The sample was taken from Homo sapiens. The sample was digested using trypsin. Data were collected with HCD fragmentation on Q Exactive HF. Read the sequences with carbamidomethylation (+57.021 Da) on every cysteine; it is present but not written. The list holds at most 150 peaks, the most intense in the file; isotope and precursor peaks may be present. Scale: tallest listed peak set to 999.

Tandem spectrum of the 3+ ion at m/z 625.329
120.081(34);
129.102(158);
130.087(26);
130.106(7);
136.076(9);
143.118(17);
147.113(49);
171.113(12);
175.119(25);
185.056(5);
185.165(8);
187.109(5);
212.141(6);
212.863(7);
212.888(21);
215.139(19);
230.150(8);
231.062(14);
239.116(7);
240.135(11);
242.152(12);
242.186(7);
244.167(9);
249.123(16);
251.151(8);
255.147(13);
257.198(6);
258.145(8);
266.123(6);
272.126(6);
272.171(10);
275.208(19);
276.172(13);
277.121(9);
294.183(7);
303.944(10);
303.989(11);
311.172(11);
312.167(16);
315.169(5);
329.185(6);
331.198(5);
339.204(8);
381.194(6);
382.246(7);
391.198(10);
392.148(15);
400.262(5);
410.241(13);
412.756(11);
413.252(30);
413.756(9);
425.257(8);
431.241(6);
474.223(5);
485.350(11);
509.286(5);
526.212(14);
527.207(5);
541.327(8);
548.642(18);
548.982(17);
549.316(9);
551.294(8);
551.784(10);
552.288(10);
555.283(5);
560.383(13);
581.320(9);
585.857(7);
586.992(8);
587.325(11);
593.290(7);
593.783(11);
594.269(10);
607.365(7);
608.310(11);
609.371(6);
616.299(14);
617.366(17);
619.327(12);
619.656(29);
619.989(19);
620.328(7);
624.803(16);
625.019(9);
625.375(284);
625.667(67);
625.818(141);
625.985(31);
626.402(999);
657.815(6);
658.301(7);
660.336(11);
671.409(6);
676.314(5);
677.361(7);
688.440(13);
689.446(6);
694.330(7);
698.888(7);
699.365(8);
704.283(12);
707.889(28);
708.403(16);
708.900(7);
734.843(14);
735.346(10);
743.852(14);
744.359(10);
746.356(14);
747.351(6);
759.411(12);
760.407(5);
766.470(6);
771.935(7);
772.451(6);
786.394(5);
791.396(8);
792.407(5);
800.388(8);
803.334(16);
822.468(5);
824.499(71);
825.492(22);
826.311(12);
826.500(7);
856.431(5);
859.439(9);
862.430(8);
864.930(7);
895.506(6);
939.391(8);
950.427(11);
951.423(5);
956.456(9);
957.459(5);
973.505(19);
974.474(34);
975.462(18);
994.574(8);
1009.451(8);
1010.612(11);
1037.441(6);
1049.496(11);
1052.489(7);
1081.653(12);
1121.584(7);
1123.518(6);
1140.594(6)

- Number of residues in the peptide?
  Peptide length = 16 residues.

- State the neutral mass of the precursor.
  1872.965 Da, the result of (m/z minus 1.00728) times 3.

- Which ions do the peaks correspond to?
  147.113	y1 +K
275.208	y2 +K
560.383	y5 +TAI
688.440	y6 +Q
825.492	y7 +H
413.252	y7 2+
585.857	y10 2+ +VFV
707.889	y12 2+ +ED
771.935	y13 2+ +K
822.468	y14 2+ +T
548.642	y14 3+
231.062	b2 +N(+0.98)D
704.283	b6
803.334	b7 +V
950.427	b8 +F
1049.496	b9 +V
593.783	b10 2+ +H
657.815	b11 2+ +Q
743.852	b13 2+ +TA
800.388	b14 2+ +I
129.102	y1-H2O
130.087	y1-NH3
257.198	y2-H2O
671.409	y6-NH3
698.888	y12-H2O 2+
699.365	y12-NH3 2+
734.843	b13-H2O 2+
791.396	b14-H2O 2+
619.327	parent-H2O 3+
619.656	parent-NH3 3+
474.223	int DTKE
120.081	imm. F
130.106	y1-H2O isotope
413.756	y7 2+ isotope
619.989	parent-NH3 3+ isotope
620.328	parent-NH3 3+ 2nd isotope
689.446	y6 isotope
735.346	b13-H2O 2+ isotope
744.359	b13 2+ isotope
826.500	y7 isotope
951.423	b8 isotope

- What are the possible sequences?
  {"N(+0.98)DTKEDVFVHQTAIKK": "high"}